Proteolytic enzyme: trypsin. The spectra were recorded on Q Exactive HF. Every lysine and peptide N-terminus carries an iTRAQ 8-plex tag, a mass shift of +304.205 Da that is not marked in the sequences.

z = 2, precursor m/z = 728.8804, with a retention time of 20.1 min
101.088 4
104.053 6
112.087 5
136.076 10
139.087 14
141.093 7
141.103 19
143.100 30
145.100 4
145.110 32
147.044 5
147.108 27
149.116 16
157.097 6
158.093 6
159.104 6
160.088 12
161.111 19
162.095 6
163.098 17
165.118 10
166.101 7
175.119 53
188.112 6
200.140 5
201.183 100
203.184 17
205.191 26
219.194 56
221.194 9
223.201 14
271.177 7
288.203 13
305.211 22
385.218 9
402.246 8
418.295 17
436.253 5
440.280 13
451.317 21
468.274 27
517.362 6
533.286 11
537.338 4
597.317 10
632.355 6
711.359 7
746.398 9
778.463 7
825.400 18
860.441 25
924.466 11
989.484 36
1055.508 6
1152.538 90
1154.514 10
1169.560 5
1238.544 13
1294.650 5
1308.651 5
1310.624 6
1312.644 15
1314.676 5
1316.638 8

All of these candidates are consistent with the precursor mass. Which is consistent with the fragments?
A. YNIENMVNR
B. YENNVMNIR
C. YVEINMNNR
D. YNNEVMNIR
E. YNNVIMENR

(B)

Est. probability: 99%
Peak labels: y1+ 175.119; y2+ 288.203; y3+ 402.246; y4+ 533.286; y5+ 632.355; y6+ 746.398; y7+ 860.441; y8+ 989.484; b1+ 468.274; b2+ 597.317; b3+ 711.359; b4+ 825.400; b5+ 924.466; b6+ 1055.508; b7+ 1169.560; y1-NH3+ 158.093; y2-NH3+ 271.177; y3-NH3+ 385.218; b7-NH3+ 1152.538; a1+ 440.280; immonium M 104.053; immonium R-NH3 112.087; immonium Y 136.076; whole tag 305.211